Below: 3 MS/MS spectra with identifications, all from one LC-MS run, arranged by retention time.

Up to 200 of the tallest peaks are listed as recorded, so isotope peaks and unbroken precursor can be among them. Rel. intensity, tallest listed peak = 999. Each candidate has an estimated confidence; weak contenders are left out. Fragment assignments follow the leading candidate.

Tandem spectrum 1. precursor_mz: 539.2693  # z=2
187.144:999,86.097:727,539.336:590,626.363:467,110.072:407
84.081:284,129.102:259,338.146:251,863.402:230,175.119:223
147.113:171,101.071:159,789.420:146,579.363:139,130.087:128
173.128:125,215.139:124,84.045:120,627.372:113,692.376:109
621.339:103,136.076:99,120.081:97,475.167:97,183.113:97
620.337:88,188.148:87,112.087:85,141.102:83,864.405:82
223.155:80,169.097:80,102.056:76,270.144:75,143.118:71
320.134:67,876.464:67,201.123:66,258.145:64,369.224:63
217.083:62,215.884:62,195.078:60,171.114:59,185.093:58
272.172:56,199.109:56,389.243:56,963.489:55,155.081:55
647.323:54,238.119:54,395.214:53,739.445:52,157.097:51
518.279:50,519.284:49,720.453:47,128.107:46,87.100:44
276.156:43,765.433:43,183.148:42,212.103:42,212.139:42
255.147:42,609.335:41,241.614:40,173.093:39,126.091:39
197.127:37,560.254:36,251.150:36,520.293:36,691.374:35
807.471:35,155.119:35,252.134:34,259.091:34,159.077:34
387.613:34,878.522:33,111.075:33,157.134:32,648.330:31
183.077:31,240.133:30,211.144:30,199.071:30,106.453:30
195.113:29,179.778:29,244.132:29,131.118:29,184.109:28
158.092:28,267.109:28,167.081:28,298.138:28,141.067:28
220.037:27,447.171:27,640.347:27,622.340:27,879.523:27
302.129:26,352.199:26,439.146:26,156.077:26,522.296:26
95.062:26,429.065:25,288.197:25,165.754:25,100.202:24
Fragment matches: y1+ = 147.113, y2+ = 276.156, y3+ = 389.243, y4+ = 518.279, y5+ = 647.323, y7+ = 863.402, b2+ = 215.139, b5+ = 560.254, y1-H2O+ = 129.102, y1-NH3+ = 130.087, y2-H2O+ = 258.145, b2-H2O+ = 197.127, a2+ = 187.144, internal SEEE = 475.167, E-H2O immonium = 84.045, K-NH3 immonium = 84.081, L/I immonium = 86.097, E immonium = 102.056, L/I immonium isotope = 87.100, a2+ isotope = 188.148, y5+ isotope = 648.330, y7+ isotope = 864.405
What it could be:
  TLSEEEIEK | secure, 99%
Formula: C45H76N10O20
Precursor mass error: +0.3 ppm
Share of listed intensity explained: 37%
Bonds covered: 6 of 8
From protein: Arylamine N-acetyltransferase 1 (NAT1, P18440)

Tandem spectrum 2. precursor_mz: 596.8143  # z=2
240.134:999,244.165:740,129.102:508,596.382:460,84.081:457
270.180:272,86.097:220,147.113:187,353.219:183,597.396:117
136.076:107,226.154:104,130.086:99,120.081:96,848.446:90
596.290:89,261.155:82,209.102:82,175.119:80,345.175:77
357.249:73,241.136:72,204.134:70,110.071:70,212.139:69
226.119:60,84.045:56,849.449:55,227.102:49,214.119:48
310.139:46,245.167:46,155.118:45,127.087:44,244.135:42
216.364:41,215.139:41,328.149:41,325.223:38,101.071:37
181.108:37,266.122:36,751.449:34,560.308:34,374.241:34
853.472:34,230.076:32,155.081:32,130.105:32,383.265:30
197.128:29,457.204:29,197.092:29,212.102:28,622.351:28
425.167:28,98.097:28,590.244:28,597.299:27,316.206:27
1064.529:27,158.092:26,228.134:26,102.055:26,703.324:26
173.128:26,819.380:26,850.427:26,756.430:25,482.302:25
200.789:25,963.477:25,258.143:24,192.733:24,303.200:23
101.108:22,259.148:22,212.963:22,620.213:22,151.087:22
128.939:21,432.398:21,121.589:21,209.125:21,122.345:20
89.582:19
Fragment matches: y1+ = 147.113, y2+ = 261.155, y3+ = 374.241, y5+ = 622.351, y7+ = 848.446, y8+ = 963.477, y9+ = 1064.529, b3+ = 345.175, b7+ = 819.380, y1-H2O+ = 129.102, y1-NH3+ = 130.086, b2-H2O+ = 212.139, b3-NH3+ = 328.149, a1+ = 101.108, E-H2O immonium = 84.045, K-NH3 immonium = 84.081, L/I immonium = 86.097, E immonium = 102.055, F immonium = 120.081, y1-H2O+ isotope = 130.105, y7+ isotope = 849.449
What it could be:
  KTDPETFLNK | secure, 99%
Formula: C53H85N13O18
Precursor mass error: +0.4 ppm
Share of listed intensity explained: 31%
Bonds covered: 7 of 9
From protein: EF-hand calcium-binding domain-containing protein 7 (EFCAB7, A8K855)

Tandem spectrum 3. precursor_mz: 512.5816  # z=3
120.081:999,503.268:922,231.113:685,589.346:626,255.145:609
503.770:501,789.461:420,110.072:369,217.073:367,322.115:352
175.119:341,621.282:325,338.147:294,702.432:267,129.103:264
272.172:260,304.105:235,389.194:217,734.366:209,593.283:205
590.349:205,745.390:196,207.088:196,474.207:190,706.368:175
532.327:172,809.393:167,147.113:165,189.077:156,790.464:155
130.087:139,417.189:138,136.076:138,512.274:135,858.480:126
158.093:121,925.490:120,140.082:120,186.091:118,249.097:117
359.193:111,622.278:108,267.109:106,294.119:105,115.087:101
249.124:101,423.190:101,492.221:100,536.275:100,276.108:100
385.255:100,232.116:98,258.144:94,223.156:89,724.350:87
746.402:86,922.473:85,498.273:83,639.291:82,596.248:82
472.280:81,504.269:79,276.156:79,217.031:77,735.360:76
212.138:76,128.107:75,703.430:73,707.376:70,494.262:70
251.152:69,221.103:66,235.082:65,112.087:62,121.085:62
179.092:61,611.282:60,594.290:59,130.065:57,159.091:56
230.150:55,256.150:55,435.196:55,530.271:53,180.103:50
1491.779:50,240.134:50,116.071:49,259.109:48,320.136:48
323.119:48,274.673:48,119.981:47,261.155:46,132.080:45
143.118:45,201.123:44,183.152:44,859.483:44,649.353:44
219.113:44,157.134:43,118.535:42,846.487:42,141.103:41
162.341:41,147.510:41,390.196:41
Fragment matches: y1+ = 147.113, y2+ = 276.156, y3+ = 423.190, y4+ = 536.275, y5+ = 649.353, y6+ = 809.393, y7+ = 922.473, y8++ = 530.271, y1-H2O+ = 129.103, y1-NH3+ = 130.087, y2-H2O+ = 258.144, y3-CH4SO+ = 359.193, y4-CH4SO+ = 472.280, y6-CH4SO+ = 745.390, y7-CH4SO+ = 858.480, y8-CH4SO++ = 498.273, b2-H2O+ = 259.109, b5-H2O+ = 596.248, a2+ = 249.124, H immonium = 110.072, F immonium = 120.081, F immonium isotope = 121.085, y7-CH4SO+ isotope = 859.483
What it could be:
  EFAEHIC(cam)LLM(ox)EK | secure, 99%
Formula: C67H106N16O21S2
Precursor mass error: +4.5 ppm
Share of listed intensity explained: 22%
Bonds covered: 8 of 11
From protein: N-acylneuraminate cytidylyltransferase (CMAS, Q8NFW8)

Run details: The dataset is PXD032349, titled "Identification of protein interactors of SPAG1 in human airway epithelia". Sample species: Homo sapiens. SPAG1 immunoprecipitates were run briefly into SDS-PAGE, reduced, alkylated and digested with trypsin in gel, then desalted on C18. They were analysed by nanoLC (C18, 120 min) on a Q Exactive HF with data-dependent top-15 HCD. Proteolysis was carried out with trypsin. MS2 spectra: HCD, acquired on Q Exactive HF.